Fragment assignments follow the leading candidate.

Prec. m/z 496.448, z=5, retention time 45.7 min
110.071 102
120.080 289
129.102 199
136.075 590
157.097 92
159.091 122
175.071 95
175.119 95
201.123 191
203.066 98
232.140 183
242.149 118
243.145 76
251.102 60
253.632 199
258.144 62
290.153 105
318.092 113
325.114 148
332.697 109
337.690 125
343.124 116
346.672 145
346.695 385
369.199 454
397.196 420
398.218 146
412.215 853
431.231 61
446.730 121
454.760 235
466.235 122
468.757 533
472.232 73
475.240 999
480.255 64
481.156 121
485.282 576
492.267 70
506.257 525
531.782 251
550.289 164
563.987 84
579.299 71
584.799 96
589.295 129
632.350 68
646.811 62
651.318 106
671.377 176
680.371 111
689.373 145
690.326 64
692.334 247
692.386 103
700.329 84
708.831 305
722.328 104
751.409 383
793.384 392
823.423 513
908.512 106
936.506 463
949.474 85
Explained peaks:
175.12 → y1
232.14 → y2
369.20 → y3
506.26 → y4
253.63 → y4²⁺
692.33 → y5
346.67 → y5²⁺
793.38 → y6
397.20 → y6²⁺
446.73 → y7²⁺
949.47 → y8
475.24 → y8²⁺
531.78 → y9²⁺
589.30 → y10²⁺
646.81 → y11²⁺
690.33 → y12²⁺
492.27 → b4
579.30 → b5
290.15 → b5²⁺
692.39 → b6
346.70 → b6²⁺
823.42 → b7
412.22 → b7²⁺
936.51 → b8
468.76 → b8²⁺
550.29 → b9²⁺
651.32 → b11²⁺
708.83 → b12²⁺
466.24 → y8-H2O²⁺
337.69 → b6-H2O²⁺
584.80 → b10-H2O²⁺
908.51 → a8
129.10 → int(GV-CO)
157.10 → int(GV)
175.07 → int(SD-CO)
201.12 → int(SL)
203.07 → int(SD)
251.10 → int(YS)
258.14 → int(GVT)
318.09 → int(SDD)
481.16 → int(YSDD)
110.07 → imm. H
136.08 → imm. Y
159.09 → imm. W
Assignment: TRPHSLMIYSDDLGVTWHHGR, probability 0.99
Mods: none; Elemental formula: C109H164N34O31S; Calculated mass: 2477.2022 Da; Explained intensity: 77%

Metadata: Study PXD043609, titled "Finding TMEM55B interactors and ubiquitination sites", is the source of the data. The sample was obtained from Homo sapiens. Sample conditions: strain: U2OS; material: cells; genotype: overexpression of TMEM55B-GFP; extract: GFP immunoprecipitation, gel bands. Proteins were cut into peptides with trypsin. Fragmentation: HCD; instrument: Orbitrap Fusion Lumos.